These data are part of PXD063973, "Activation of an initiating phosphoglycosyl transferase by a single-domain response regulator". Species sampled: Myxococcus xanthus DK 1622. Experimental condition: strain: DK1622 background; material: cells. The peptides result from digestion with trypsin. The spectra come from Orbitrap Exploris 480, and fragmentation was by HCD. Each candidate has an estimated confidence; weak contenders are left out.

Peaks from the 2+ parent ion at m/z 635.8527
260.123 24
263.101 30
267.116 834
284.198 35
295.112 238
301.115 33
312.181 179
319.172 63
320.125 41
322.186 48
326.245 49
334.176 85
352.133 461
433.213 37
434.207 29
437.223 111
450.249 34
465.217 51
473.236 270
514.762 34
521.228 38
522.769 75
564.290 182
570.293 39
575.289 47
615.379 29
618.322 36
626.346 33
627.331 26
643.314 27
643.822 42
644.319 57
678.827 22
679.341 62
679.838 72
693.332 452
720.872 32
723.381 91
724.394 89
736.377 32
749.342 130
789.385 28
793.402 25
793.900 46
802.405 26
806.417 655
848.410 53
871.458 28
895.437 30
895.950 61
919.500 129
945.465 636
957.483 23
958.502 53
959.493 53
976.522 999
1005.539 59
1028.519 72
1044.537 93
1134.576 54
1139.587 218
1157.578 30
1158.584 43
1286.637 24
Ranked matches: {"ILVPVDLSDGSR": "99%"}
PTMs: none
Calculated monoisotopic mass: 1269.6929 Da
Intensity explained: 18%
Protein: Universal stress protein (MXAN_3966, Q1D5C7)
Residues: 7-18
Species: Myxococcus xanthus
Precursor neutral mass: 1269.691 Da
Stretches of unproven order: D6-L7, S8-D9, G10-R12
Interpreted peaks: 319.172 y3; 326.245 b3; 473.236 y9++; 521.228 y5; 522.769 y10++; 749.342 y7; 848.410 y8; 945.465 y9; 1044.537 y10
Probably mixed in: MYGLLENQFR (2+), giving 295.112 b2; 322.186 y2; 352.133 b3; 450.249 y3; 465.217 b4; 564.290 y4; 693.332 y5; 806.417 y6; 919.500 y7; 976.522 y8; 1139.587 y9